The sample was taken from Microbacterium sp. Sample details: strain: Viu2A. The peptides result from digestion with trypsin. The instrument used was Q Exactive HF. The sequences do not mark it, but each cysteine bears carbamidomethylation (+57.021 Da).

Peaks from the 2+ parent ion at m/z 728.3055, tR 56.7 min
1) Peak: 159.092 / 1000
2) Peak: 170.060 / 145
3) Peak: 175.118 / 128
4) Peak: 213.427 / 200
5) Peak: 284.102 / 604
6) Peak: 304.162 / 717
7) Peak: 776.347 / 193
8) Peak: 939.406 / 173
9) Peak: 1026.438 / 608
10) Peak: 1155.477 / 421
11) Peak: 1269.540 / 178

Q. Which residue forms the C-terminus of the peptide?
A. It is arginine (R).

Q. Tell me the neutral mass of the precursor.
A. The calculation (m/z − 1.00728) × 2 returns 1454.596 Da.

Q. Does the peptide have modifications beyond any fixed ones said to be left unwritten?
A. No modifications to list.

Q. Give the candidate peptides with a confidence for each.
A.
1. WNESYEDIDER (99%)

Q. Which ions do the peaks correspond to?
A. 175.118 [y1], 304.162 [y2], 776.347 [y6], 939.406 [y7], 1026.438 [y8], 1155.477 [y9], 1269.540 [y10], 284.102 [b2-NH3], 159.092 [imm. W]

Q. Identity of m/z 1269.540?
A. m/z 1269.540 = y10; the last 10 residues (NESYEDIDER), charge 1+.

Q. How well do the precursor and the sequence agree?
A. The mass error is +1.0 ppm, as the calculated m/z is 728.3048.